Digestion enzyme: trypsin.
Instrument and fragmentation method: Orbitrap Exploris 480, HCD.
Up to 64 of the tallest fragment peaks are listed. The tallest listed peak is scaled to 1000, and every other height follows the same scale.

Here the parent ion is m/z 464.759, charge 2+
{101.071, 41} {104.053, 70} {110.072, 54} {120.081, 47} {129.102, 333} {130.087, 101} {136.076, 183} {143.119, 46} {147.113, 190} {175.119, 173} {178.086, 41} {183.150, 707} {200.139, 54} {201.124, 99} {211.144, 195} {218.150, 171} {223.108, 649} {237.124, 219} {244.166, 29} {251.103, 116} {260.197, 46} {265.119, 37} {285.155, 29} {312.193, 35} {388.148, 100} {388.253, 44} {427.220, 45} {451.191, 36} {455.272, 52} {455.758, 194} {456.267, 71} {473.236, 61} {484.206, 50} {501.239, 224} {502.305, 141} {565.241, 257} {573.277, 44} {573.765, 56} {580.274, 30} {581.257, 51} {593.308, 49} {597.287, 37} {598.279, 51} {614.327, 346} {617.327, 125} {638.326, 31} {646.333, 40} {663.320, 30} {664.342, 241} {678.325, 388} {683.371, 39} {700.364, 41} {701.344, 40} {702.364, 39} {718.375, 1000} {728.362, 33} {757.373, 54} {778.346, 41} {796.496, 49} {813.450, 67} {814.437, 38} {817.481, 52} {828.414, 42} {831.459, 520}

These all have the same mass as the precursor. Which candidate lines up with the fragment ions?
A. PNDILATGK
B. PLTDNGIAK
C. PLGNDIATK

PLTDNGIAK, candidate B.

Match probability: 99%
Peak identities: 147.113 -> y1 | 218.150 -> y2 | 388.253 -> y4 | 502.305 -> y5 | 617.327 -> y6 | 718.375 -> y7 | 831.459 -> y8 | 211.144 -> b2 | 312.193 -> b3 | 427.220 -> b4 | 598.279 -> b6 | 129.102 -> y1-H2O | 130.087 -> y1-NH3 | 200.139 -> y2-H2O | 201.124 -> y2-NH3 | 700.364 -> y7-H2O | 701.344 -> y7-NH3 | 813.450 -> y8-H2O | 814.437 -> y8-NH3 | 580.274 -> b6-H2O | 581.257 -> b6-NH3 | 183.150 -> a2 | 455.758 -> precursor-H2O++ | 285.155 -> int(NGI) | 388.148 -> int(TDNG)